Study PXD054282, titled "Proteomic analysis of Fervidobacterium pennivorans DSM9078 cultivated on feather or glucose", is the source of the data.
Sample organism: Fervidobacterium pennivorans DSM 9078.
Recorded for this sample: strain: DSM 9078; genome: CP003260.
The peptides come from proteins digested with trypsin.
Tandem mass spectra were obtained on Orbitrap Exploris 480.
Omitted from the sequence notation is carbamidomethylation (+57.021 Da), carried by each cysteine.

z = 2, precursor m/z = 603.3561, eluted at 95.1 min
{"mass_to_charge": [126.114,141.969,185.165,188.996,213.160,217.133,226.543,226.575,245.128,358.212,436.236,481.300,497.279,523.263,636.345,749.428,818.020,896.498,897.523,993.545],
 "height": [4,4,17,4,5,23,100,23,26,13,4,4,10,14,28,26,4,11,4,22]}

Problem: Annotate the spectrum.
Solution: 436.236: y4, 523.263: y5, 636.345: y6, 749.428: y7, 896.498: y8, 993.545: y9, 497.279: y9 2+, 213.160: b2, 185.165: a2, 358.212: int IPF

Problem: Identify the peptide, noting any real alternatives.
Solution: VIPFIISFGGR (confidence 0.99)

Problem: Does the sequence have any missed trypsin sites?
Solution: It has none.

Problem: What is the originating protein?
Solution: Carbohydrate ABC transporter substrate-binding protein, CUT1 family (Ferpe_1601, H9UDR7), residues 191 to 201.

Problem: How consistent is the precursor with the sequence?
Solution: Theoretical m/z 603.3557; mass error +0.7 ppm.